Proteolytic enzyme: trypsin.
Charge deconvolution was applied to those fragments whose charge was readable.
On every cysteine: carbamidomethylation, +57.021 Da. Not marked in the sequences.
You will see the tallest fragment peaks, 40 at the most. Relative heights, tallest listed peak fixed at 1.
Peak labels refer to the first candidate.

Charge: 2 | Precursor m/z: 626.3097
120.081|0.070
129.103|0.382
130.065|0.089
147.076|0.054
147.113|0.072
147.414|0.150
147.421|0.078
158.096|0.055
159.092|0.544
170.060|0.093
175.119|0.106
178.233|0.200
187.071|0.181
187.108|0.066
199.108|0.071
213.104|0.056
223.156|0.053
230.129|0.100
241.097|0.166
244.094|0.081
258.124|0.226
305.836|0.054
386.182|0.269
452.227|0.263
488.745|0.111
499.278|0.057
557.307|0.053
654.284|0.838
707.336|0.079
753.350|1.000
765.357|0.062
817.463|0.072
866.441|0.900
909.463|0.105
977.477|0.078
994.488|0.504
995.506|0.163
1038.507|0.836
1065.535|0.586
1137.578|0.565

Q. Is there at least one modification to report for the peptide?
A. No modification to report.

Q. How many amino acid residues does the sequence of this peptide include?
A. 10 residues in total.

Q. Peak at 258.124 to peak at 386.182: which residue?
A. Subtraction gives 128.058, which matches the residue mass of glutamine (Q) (128.059).

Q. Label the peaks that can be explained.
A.
m/z 175.119: y1 +R
m/z 452.227: y3 +NY
m/z 654.284: y5 +SD
m/z 753.350: y6 +V
m/z 866.441: y7 +L
m/z 994.488: y8 +Q
m/z 1065.535: y9 +A
m/z 258.124: b2 +WA
m/z 386.182: b3 +Q
m/z 977.477: y8-17
m/z 488.745: y8-18(2+)
m/z 230.129: a2
m/z 187.108: VS internal
m/z 159.092: imm W

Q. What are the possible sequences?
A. {"WAQLVSDNYR": "high"}

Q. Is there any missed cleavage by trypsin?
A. Missed cleavages: none.